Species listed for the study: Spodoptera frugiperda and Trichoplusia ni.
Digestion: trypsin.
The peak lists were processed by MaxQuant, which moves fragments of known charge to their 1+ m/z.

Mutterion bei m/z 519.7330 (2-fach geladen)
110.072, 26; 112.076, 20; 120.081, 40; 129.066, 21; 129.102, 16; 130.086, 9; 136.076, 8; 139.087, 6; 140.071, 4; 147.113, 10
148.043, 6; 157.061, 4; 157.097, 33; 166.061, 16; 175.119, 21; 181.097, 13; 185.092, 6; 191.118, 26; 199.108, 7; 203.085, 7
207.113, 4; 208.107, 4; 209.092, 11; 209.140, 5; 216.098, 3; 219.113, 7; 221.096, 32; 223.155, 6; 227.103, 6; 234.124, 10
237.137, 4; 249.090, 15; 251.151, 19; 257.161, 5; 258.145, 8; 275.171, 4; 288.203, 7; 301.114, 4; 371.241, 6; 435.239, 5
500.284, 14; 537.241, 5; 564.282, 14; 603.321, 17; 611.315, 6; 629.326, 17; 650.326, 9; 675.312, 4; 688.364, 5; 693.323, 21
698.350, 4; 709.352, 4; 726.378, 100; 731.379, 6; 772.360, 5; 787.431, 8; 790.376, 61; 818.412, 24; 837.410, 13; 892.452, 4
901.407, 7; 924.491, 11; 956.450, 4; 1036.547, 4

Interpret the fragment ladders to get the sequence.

The precursor at m/z 519.7330, charge 2+, has a neutral mass of 1037.451 Da.

y series, reading in from the C-terminus, initial value water plus a proton (19.018):
y1 175.119: +156.101 = R
y2 288.203: +113.084 = L/I
y3 435.239: +147.036 = M(+15.99)
y4 564.282: +129.043 = E
y5 693.323: +129.041 = E
y6 790.376: +97.053 = P
Beyond the last y ion, up to the whole peptide (MH+): 248.08 = a gap that fits M(+15.99) + T (order open)

What the steps support is (248.08 Da)PEEM(+15.99)LR; they leave the rest open. L is written for L/I.

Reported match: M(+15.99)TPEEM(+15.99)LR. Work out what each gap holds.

Gap 248.08 -> M(+15.99)T (248.083)
The whole peptide comes to 1037.452 Da, against 1037.451 measured.

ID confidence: 0.99
What each peak is:
175.119 → y1 +R
288.203 → y2 +L
435.239 → y3 +M(+15.99)
564.282 → y4 +E
693.323 → y5 +E
790.376 → y6 +P
249.090 → b2 +M(+15.99)T
371.241 → y3-CH4SO
500.284 → y4-CH4SO
629.326 → y5-CH4SO
675.312 → y5-H2O
726.378 → y6-CH4SO
772.360 → y6-H2O
185.092 → b2-CH4SO
221.096 → a2